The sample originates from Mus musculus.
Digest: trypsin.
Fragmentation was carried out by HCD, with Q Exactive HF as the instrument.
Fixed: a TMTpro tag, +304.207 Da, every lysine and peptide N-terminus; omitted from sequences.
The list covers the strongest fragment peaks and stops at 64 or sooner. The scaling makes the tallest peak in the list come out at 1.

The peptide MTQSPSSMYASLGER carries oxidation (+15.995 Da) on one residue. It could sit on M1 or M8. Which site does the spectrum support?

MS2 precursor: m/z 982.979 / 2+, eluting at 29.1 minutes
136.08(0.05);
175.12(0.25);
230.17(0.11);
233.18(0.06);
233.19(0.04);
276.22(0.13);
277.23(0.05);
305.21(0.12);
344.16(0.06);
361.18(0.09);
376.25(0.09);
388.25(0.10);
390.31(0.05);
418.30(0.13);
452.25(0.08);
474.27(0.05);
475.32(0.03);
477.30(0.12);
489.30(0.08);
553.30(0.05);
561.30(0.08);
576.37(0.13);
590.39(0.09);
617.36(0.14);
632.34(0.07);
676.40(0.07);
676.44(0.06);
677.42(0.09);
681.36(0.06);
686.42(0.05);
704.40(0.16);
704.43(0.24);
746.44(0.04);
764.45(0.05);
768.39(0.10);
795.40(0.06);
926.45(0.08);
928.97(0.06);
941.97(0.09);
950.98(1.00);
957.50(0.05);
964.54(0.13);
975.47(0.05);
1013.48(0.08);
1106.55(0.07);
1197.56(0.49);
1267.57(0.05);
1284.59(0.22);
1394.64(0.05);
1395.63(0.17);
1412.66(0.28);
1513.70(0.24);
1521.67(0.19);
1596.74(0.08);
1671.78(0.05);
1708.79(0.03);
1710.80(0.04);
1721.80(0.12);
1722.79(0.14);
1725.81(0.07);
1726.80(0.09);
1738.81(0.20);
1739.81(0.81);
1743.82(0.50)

Judged by y11 at 1197.56, y13 at 1412.66 and y14 at 1513.70, the fit is to M1 and not to M8. So it is M1: M(ox)TQSPSSMYASLGER.

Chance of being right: 99%
Peak labels: {"parent-CH4SO(2+)": 950.98, "y11": 1197.56, "y13": 1412.66, "y1": 175.12, "y14": 1513.70, "y12": 1284.59, "y13-NH3": 1395.63, "b4-CH4SO": 704.40, "b3-CH4SO": 617.36, "intact tag": 305.21, "b4": 768.39, "y3": 361.18, "y8": 926.45, "b2-CH4SO": 489.30, "y5": 561.30, "y9": 1013.48, "b1": 452.25, "y6": 632.34, "b8-CH4SO": 1106.55, "b3": 681.36, "y7": 795.40, "y3-NH3": 344.16, "immonium Y": 136.08, "y4": 474.27, "y12-NH3": 1267.57, "b2": 553.30, "y13-H2O": 1394.64}